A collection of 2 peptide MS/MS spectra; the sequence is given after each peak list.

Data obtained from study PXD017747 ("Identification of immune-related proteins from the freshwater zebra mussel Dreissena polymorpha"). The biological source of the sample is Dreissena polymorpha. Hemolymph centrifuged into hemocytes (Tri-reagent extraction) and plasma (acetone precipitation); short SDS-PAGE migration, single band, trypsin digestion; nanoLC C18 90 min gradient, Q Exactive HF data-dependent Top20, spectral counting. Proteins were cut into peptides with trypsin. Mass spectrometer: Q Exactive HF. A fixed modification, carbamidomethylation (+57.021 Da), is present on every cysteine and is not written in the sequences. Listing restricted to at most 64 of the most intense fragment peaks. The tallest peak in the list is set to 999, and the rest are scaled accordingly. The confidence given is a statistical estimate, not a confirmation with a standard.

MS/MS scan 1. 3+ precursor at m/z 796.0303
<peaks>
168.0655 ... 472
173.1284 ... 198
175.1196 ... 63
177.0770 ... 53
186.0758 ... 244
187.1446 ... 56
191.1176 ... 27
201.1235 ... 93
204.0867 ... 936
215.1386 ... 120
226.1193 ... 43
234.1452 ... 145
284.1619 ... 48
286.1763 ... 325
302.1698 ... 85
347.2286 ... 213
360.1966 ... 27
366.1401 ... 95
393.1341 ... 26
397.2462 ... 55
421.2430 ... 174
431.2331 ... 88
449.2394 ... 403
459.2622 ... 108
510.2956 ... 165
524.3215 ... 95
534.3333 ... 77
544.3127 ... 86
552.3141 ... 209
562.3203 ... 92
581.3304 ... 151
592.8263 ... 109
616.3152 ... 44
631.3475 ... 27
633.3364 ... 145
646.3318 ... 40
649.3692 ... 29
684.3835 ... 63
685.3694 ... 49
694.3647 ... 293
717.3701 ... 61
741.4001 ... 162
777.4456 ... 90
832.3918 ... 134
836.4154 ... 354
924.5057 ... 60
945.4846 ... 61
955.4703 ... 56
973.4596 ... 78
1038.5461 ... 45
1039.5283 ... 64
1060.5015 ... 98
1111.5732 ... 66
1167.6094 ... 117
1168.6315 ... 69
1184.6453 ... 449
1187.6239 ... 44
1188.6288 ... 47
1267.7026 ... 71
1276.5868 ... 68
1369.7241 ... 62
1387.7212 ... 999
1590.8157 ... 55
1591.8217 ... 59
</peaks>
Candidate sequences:
* SITIHPQFNK plus an N-glycan near 1200 Da; its composition is open, taking the precursor as the M+1 isotope peak: probable, 90%
Explained peaks: HexNAc-2H2O oxonium 168.07 | a2 173.13 | HexNAc-H2O oxonium 186.08 | int(IT-CO) 187.14 | b2 201.12 | HexNAc oxonium 204.09 | int(IT) 215.14 | int(PQ) 226.12 | b3-H2O 284.16 | b3 302.17 | HexHexNAc oxonium 366.14 | b4-H2O 397.25 | a5 524.32 | b5 552.31 | Y0²⁺ 592.83 | y5-NH3 616.32 | b6-H2O 631.35 | y5 633.34 | b6 649.37 | Y1²⁺ 694.36 | b8 924.51 | b9 1038.55 | Y0 1184.65 | Y1 1387.72 | Y2 1590.82 | Y2 iso1 1591.82

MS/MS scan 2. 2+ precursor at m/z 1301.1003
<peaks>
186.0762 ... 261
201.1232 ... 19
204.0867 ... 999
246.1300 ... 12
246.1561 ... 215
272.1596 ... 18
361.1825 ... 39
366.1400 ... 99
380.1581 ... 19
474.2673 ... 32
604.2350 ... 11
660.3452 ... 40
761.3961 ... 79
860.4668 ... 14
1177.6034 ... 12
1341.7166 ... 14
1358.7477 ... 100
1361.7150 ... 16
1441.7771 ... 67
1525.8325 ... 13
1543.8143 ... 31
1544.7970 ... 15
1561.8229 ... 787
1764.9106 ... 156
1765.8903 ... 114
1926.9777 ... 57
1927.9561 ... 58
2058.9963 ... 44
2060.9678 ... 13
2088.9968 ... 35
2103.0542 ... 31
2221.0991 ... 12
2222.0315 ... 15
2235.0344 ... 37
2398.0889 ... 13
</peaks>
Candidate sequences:
* TVALNVTWIDAR, glycosylated (about 1241 Da of glycan, composition uncertain), taking the precursor as the M+1 isotope peak: probable, 90%
Explained peaks: HexNAc-H2O oxonium 186.08 | b2 201.12 | HexNAc oxonium 204.09 | y2 246.16 | b3 272.16 | y3 361.18 | HexHexNAc oxonium 366.14 | y4 474.27 | y5 660.35 | y6 761.40 | y7 860.47 | Y0 1358.75 | Y1 1561.82 | Y2 1764.91 | Y4 2089.00